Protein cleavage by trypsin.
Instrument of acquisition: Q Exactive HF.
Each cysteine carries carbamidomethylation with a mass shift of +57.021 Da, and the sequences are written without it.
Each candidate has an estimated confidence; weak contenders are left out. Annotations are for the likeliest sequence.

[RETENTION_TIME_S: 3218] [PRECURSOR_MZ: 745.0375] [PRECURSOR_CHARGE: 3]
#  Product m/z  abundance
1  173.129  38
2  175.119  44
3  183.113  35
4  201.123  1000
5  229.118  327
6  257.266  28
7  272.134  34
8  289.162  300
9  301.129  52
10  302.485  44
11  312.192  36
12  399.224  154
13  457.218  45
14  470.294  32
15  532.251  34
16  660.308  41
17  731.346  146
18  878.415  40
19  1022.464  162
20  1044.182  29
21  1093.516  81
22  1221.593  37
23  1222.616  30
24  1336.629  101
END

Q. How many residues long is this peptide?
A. 20 residues in total.

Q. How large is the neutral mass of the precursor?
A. Computed: 2232.091 Da. Method: (m/z − 1.00728) × 3.

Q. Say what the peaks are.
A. 175.119 y1+ | 201.123 a2+ | 229.118 b2+ | 272.134 y2-NH3+ | 289.162 y2+ | 301.129 int. YH | 399.224 b4+ | 457.218 int. GVYH | 532.251 y4+ | 660.308 y5+ | 731.346 y6+ | 878.415 y7+ | 1022.464 y9+ | 1093.516 y10+ | 1221.593 y11+ | 1336.629 y12+

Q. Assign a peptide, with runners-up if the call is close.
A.
- DILGVYHVDKAGSFAQQDNR | 0.99